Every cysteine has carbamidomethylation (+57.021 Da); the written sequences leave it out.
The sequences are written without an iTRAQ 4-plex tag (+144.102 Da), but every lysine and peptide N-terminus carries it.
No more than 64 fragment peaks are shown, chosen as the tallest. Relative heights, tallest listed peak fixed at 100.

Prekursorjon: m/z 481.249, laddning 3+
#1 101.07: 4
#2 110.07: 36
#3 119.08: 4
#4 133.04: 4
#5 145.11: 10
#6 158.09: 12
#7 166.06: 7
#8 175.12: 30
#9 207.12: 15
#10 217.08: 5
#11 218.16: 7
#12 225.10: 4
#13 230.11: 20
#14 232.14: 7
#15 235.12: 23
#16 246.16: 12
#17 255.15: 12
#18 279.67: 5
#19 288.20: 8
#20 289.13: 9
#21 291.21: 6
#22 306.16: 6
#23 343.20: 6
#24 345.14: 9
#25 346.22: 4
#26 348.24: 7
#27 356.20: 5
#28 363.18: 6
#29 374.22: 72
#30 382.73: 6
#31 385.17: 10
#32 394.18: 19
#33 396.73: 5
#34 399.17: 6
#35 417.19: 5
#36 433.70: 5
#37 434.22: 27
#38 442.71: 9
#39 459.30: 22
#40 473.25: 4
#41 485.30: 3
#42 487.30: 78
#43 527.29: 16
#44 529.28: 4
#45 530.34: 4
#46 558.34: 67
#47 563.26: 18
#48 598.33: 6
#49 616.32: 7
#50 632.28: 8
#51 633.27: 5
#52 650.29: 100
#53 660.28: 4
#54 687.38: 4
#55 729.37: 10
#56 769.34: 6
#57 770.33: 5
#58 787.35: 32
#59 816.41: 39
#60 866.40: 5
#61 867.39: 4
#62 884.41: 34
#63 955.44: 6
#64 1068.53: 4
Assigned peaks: 101.07 (Q immonium); 110.07 (H immonium); 145.11 (tag ion); 158.09 (y1-17); 175.12 (y1); 207.12 (PH-28 internal); 217.08 (SE internal); 218.16 (a1); 225.10 (HS internal); 235.12 (PH internal); 246.16 (b1); 289.13 (y2-17); 306.16 (y2); 345.14 (SEQ internal); 346.22 (a2); 356.20 (b2-18); 374.22 (b2); 385.17 (y6-18^2); 394.18 (y6^2); 396.73 (b6^2); 417.19 (y3-17); 433.70 (y7-18^2); 434.22 (y3); 442.71 (y7^2); 459.30 (a3); 487.30 (b3); 530.34 (a4); 558.34 (b4); 563.26 (y4); 632.28 (y5-18); 633.27 (y5-17); 650.29 (y5); 769.34 (y6-18); 770.33 (y6-17); 787.35 (y6); 866.40 (y7-18); 867.39 (y7-17); 884.41 (y7); 955.44 (y8); 1068.53 (y9)
Candidate: TQLAPHSEQMR
Chance of being right: 99%
Other candidates: none
Formula: C57[13C]3H100N19[15N]O19S; Theoretical neutral mass: 1440.7265 Da; Matched intensity: 79%; Bond coverage: 10 of 10; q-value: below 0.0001; Protein: Apolipoprotein A-I (Apoa1, Q00623); Position in protein: 184-194; Observed mass: 1440.725 Da; Stretches of unproven order: none

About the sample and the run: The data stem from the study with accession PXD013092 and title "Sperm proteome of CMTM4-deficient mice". The sample originates from Mus musculus. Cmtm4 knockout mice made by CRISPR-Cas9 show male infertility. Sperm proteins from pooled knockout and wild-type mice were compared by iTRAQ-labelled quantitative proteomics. Sample conditions: material: sperm; itraq mix: Cmtm4 knockout and wild type. The digesting enzyme was trypsin. Instrument | Q Exactive.